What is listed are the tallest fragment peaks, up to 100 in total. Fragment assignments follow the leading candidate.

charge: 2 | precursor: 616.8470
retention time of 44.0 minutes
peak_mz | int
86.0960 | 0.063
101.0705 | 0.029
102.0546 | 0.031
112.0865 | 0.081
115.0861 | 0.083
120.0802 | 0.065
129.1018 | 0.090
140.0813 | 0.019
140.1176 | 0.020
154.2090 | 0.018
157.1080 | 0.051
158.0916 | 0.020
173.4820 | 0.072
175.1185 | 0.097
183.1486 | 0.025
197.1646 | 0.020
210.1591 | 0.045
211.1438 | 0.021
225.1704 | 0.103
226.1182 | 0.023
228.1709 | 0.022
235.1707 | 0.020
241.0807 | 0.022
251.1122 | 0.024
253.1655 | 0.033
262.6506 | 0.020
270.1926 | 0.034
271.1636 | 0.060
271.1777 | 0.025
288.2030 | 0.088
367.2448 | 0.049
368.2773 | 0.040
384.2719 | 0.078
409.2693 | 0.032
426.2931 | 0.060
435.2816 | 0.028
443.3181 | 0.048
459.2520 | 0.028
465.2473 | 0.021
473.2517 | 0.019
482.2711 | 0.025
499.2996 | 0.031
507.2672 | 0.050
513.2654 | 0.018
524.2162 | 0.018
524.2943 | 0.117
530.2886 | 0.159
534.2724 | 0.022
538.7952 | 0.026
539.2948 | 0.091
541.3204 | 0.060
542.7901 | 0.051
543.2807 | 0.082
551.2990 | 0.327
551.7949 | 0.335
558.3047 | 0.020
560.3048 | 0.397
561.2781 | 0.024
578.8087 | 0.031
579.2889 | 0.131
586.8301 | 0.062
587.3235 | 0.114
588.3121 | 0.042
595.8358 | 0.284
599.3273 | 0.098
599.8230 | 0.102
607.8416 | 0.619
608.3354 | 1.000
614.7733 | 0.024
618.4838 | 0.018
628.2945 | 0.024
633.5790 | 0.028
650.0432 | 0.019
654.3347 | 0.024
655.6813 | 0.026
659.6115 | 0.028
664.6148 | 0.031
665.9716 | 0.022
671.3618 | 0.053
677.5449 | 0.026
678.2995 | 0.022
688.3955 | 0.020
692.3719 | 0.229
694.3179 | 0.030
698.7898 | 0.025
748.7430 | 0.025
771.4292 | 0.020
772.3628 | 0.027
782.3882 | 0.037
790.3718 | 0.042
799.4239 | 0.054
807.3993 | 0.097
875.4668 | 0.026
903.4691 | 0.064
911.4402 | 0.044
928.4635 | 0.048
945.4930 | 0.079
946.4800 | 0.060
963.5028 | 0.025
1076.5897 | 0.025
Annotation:
| m/z | ion |
|---|---|
| 288.20 | y2 |
| 692.37 | y5 |
| 807.40 | y6 |
| 963.50 | y7 |
| 1076.59 | y8 |
| 538.80 | y8++ |
| 270.19 | b2 |
| 426.29 | b3 |
| 541.32 | b4 |
| 271.16 | b4++ |
| 688.40 | b5 |
| 945.49 | b7 |
| 473.25 | b7++ |
| 551.30 | b8++ |
| 271.18 | y2-NH3 |
| 790.37 | y6-NH3 |
| 946.48 | y7-NH3 |
| 253.17 | b2-NH3 |
| 409.27 | b3-NH3 |
| 524.29 | b4-NH3 |
| 262.65 | b4-NH3++ |
| 671.36 | b5-NH3 |
| 799.42 | b6-NH3 |
| 928.46 | b7-NH3 |
| 542.79 | b8-NH3++ |
| 607.84 | prec-H2O++ |
| 608.34 | prec-NH3++ |
| 561.28 | int(FQER) |
| 86.10 | imm(L/I) |
| 101.07 | imm(Q) |
| 102.05 | imm(E) |
| 112.09 | imm(R-NH3) |
| 120.08 | imm(F) |
Plausible peptides: {"RLRDFQERL": "99%"}
Chemical formula: C53H89N19O15
Calculated monoisotopic mass: 1231.6786 Da
Mass error: +0.7 ppm
Intensity explained: 49%
Cleavages seen: 7 of 8
Neutral mass: 1231.679 Da

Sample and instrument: The material is from Homo sapiens. Experimental condition: run type: fraction series; strain: SK-N-MC expressing HLA-A*02:01; material: cells; health: Ewing sarcoma; treatment: interferon gamma; dose: 100 IU/mL; time: 24 h; extract: HLA class I peptides (bb7.2 immunoprecipitation); fraction: 8. No digest: the peptides were measured without adding a protease. How were the spectra acquired? On Orbitrap Fusion, using HCD.